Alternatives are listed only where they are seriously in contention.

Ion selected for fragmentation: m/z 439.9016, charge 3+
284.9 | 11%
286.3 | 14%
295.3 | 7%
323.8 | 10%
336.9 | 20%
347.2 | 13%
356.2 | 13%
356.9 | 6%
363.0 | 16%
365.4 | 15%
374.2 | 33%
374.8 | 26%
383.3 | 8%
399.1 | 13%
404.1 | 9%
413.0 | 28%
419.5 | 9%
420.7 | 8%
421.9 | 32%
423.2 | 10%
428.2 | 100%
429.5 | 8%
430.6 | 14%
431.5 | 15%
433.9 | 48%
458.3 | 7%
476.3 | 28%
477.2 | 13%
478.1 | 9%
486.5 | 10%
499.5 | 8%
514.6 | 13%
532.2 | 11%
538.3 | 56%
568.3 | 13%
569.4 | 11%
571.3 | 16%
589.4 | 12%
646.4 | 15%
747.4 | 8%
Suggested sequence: IRTAETGLEAEK
Certainty: 90%
Modifications: none
Elemental formula: C55H96N16O21
Theoretical neutral mass: 1316.6936 Da
Intensity explained: 40%
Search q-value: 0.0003
What each peak is:
284.9 | 11% "n/a"
286.3 | 14% "n/a"
295.3 | 7% "y5(2+)"
323.8 | 10% "y6(2+)"
336.9 | 20% "b6(2+)"
347.2 | 13% "y3"
356.2 | 13% "b7-H2O(2+)"
356.9 | 6% "n/a"
363.0 | 16% "n/a"
365.4 | 15% "b7(2+) or y7-H2O(2+)"
374.2 | 33% "y7(2+)"
374.8 | 26% "n/a"
383.3 | 8% "n/a"
399.1 | 13% "n/a"
404.1 | 9% "n/a"
413.0 | 28% "n/a"
419.5 | 9% "n/a"
420.7 | 8% "n/a"
421.9 | 32% "b8(2+)"
423.2 | 10% "n/a"
428.2 | 100% "n/a"
429.5 | 8% "n/a"
430.6 | 14% "n/a"
431.5 | 15% "n/a"
433.9 | 48% "p-H2O(3+)"
458.3 | 7% "y4-H2O"
476.3 | 28% "y4"
477.2 | 13% "n/a"
478.1 | 9% "n/a"
486.5 | 10% "b9(2+)"
499.5 | 8% "n/a"
514.6 | 13% "n/a"
532.2 | 11% "n/a"
538.3 | 56% "n/a"
568.3 | 13% "n/a"
569.4 | 11% "n/a"
571.3 | 16% "b5"
589.4 | 12% "y5"
646.4 | 15% "y6"
747.4 | 8% "y7"

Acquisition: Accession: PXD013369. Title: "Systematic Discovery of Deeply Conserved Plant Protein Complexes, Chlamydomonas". The sample was taken from Chlamydomonas reinhardtii. Conditions of this sample: run type: fraction series; strain: UTEX 2337 (cell wall-less); material: whole cells; extract: nuclear extract (CelLytic PN kit); method: size exclusion fractionation (BioSep-SEC-s4000), Orbitrap Fusion; fraction: 34. Enzyme: trypsin. The fragment scans are low resolution (about ±0.5 m/z).